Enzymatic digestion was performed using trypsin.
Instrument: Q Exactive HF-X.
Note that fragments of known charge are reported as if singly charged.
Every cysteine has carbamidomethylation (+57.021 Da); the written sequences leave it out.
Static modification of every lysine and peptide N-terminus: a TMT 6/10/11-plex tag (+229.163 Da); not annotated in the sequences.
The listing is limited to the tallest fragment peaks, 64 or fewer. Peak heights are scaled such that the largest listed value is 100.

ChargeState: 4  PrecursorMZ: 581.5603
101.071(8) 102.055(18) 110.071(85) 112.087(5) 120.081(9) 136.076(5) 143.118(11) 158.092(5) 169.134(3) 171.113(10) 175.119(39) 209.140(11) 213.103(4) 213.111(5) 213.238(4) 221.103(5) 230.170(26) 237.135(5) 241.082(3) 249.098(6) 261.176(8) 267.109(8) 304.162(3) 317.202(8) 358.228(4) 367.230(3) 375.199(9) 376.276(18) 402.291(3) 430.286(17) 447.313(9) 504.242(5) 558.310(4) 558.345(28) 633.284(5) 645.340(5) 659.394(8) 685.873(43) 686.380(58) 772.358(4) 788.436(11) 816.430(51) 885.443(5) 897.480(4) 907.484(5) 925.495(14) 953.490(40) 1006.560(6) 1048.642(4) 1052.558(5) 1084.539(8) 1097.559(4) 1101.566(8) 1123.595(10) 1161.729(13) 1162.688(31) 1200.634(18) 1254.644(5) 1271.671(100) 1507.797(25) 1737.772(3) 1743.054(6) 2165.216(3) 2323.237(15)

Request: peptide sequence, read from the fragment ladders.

The precursor ion at m/z 581.5603 carries charge 4+, so its neutral mass is 2322.212 Da.

The y series goes from the C-terminus, and its starting value is water plus a proton (19.018):
y1 175.119: +156.101 = R
y2 304.162: +129.043 = E
y3 375.199: +71.037 = A
y4 504.242: +129.043 = E
y5 633.284: +129.042 = E
y(n) 1101.566: +468.282 = residues left unassigned
y(n) 1200.634: +99.068 = V
y(n) 1271.671: +71.037 = A
y(n) 1507.797: +236.126 = maybe H + V; order not shown
MH+ - last y ion: 815.42 = residues left unassigned

b series from the N-terminal end, starting value H+ (1.007):
b1 317.202: +316.195 = S with the terminal +229.16
b2 430.286: +113.084 = L/I
b3 558.345: +128.059 = Q
b5 816.430: +258.085 = a mass that would fit E + E
b6 953.490: +137.060 = H
b7 1052.558: +99.068 = V
b8 1123.595: +71.037 = A

So far the sequence reads SLQ<258.085>HVAV<468.282>EEAER, with masses in place of the unread parts. Read L as L or I.

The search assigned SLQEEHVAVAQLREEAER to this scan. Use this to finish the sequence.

- EE: calculated 258.085, observed 258.085
- AQLR: calculated 468.281, observed 468.282
Whole peptide: calculated 2322.213 Da, measured 2322.212.

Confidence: 0.99
Assigned peaks: 101.071 -> immonium Q; 102.055 -> immonium E; 110.071 -> immonium H; 112.087 -> immonium R-NH3; 143.118 -> internal VA-CO; 158.092 -> y_1-NH3; 171.113 -> internal VA; 175.119 -> y_1; 209.140 -> internal HV-CO; 230.170 -> cleaved tag; 237.135 -> internal HV; 249.098 -> internal EH-H2O; 267.109 -> internal EH; 304.162 -> y_2; 317.202 -> b_1; 375.199 -> y_3; 402.291 -> a_2; 430.286 -> b_2; 504.242 -> y_4; 558.345 -> b_3; 633.284 -> y_5; 685.873 -> y_12++; 686.380 -> y_12++ isotope; 772.358 -> y_6-NH3; 788.436 -> a_5; 816.430 -> b_5; 885.443 -> y_7-NH3; 925.495 -> a_6; 953.490 -> b_6; 1052.558 -> b_7; 1084.539 -> y_9-NH3; 1101.566 -> y_9; 1123.595 -> b_8; 1200.634 -> y_10; 1254.644 -> y_11-NH3; 1271.671 -> y_11; 1507.797 -> y_13